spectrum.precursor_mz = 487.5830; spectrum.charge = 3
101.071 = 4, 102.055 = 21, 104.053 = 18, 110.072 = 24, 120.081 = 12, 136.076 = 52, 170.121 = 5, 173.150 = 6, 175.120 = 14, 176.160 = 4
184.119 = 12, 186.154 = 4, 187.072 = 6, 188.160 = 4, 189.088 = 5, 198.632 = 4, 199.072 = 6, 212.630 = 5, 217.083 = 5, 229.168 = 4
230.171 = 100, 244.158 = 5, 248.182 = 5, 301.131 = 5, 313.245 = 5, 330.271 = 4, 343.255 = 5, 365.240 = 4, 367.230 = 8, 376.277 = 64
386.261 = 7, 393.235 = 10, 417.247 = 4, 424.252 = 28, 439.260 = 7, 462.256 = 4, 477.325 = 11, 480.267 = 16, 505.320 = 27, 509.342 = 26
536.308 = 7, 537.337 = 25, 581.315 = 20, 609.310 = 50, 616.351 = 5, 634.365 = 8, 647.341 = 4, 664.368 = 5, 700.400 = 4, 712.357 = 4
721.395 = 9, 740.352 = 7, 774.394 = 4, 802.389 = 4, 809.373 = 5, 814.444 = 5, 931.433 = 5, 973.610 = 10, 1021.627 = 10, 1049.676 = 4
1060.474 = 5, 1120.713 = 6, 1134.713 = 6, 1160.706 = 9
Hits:
- (+229.16)-YSEMSEEK(+229.16) (very strong, 99%)
Modified residues: a TMT 6/10/11-plex tag on the N-terminus and a TMT 6/10/11-plex tag on K8 | Molecular formula: C57[13C]8H103N11[15N]2O22S | Intensity explained: 55% | Bond coverage: 7 of 7 | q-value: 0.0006 | Protein: U2 snRNP-associated SURP motif-containing protein (U2SURP, O15042) | Residues: 833-840 | Species: Homo sapiens | Observed mass: 1459.727 Da | Order not shown by the fragments: none
Peak identities: cleaved tag (230.171), y1 (376.277), immonium Y (136.076), b3 (609.310), y2 (505.320), immonium E (102.055), a3 (581.315), immonium M (104.053), b2 (480.267), b1 (393.235), y4 (721.395), y3 (634.365), b4 (740.352), y3-H2O (616.351), b5-H2O (809.373), y2-H2O++ (244.158), a4 (712.357), b2-H2O (462.256), a1 (365.240)

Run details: Origin (species): Homo sapiens. Recorded for this sample: strain: iPSC line with NKX2-1 GFP and SFTPC tdTomato reporters; material: iPSC-derived alveolar epithelial type 2 cells; genotype: doxycycline-inducible KRAS G12D in AAVS1; extract: whole proteome; tmt mix: doxycycline vs vehicle. The digesting enzyme was trypsin. The peptides were measured on Q Exactive HF-X. Peaks come from MaxQuant's processed lists, in which most multiply charged fragments are given as 1+.